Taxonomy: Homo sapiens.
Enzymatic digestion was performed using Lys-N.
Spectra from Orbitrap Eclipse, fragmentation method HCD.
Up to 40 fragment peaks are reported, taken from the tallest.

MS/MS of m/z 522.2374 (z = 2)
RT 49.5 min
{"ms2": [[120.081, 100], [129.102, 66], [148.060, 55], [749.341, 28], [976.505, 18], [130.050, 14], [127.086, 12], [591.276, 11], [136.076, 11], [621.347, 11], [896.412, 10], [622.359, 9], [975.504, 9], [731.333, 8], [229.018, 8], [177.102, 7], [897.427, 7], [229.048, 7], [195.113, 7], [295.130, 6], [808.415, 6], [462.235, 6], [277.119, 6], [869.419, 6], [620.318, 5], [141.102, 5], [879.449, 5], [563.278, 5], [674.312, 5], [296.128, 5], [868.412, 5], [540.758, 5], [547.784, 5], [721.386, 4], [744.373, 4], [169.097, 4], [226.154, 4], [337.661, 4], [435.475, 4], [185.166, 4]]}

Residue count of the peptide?
It contains 9 residues.

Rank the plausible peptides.
KGEFETGFE (confident)

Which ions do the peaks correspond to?
120.081,imm(F)
130.050,y1-H2O
148.060,y1
169.097,b2-NH3
277.119,y2-H2O
295.130,y2
337.661,b6-H2O 2+
462.235,b4
563.278,a5
591.276,b5
674.312,b6-H2O
731.333,b7-H2O
749.341,b7
896.412,b8